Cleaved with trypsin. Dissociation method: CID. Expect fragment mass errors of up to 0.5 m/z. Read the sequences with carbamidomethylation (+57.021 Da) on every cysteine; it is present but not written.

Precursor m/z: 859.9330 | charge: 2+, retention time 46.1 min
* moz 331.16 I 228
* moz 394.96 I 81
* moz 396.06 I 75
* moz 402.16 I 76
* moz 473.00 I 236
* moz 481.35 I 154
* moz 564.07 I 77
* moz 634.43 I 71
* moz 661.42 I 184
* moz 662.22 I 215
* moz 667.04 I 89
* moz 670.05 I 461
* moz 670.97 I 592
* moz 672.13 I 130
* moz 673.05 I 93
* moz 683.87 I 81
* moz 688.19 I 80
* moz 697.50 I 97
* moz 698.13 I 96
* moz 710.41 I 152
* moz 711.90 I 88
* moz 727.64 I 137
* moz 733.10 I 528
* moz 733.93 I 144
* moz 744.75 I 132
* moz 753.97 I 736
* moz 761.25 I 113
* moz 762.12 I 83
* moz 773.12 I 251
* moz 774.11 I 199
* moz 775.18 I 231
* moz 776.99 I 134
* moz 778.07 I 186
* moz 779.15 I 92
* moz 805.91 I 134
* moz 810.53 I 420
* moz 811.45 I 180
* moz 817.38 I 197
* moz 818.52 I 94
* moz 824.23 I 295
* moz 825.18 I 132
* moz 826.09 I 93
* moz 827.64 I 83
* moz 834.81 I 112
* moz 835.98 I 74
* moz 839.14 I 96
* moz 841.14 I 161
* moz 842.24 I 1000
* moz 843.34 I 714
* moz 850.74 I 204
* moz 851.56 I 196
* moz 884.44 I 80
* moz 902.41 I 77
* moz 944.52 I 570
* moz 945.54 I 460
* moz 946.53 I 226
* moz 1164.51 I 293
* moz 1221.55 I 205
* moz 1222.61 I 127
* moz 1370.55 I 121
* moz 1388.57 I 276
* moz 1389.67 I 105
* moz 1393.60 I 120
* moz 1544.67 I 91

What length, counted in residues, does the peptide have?
18 residues in total.

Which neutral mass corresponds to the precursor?
Using (m/z − 1.00728) × 2, the mass is 1717.851 Da.

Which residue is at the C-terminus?
Lysine, K.

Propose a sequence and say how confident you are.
{"VLLGDGPSYGTDAAAPSK": "very strong"}

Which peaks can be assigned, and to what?
331.16 [y3], 402.16 [y4], 817.38 [y9], 1164.51 [y12], 1221.55 [y13], 1393.60 [y15], 697.50 [y15^2+], 753.97 [y16^2+], 810.53 [y17^2+], 902.41 [b9], 1388.57 [b15], 688.19 [y15-18^2+], 634.43 [b7-18], 884.44 [b9-18], 1370.55 [b15-18], 850.74 [precursor-18^2+], 818.52 [y9 13C], 1222.61 [y13 13C], 1389.67 [b15 13C]